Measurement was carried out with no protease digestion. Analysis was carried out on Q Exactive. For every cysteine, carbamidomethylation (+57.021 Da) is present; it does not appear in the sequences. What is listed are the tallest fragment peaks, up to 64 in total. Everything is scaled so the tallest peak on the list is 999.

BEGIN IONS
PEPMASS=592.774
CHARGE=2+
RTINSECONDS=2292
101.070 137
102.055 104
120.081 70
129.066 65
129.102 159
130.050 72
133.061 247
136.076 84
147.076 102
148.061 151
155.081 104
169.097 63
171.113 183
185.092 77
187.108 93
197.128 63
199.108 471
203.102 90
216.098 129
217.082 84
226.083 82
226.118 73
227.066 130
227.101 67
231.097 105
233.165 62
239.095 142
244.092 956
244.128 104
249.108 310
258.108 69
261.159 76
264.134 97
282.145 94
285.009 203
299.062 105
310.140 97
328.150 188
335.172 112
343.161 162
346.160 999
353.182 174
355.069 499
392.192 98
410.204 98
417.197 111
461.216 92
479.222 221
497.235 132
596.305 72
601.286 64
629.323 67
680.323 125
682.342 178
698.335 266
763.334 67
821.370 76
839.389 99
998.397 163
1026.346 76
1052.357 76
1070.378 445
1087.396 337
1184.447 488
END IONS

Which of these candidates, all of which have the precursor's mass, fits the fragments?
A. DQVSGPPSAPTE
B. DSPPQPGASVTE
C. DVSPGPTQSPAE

Candidate A. b and y ions matched to peaks: 9 for A, 2 for B and 1 for C.

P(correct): 0.99
Assignments:
imm. Q: 101.070
imm. E: 102.055
y1-H2O: 130.050
y1: 148.061
a2: 216.098
b2-H2O: 226.083
int(VSG-H2O): 226.118
b2-NH3: 227.066
y2-H2O: 231.097
b2: 244.092
int(VSG): 244.128
y2: 249.108
int(PPS-H2O): 264.134
int(PPS): 282.145
y3-H2O: 328.150
b3: 343.161
y3: 346.160
int(PPSA): 353.182
y4: 417.197
y6: 601.286
y7-H2O: 680.323
y7: 698.335
b9: 839.389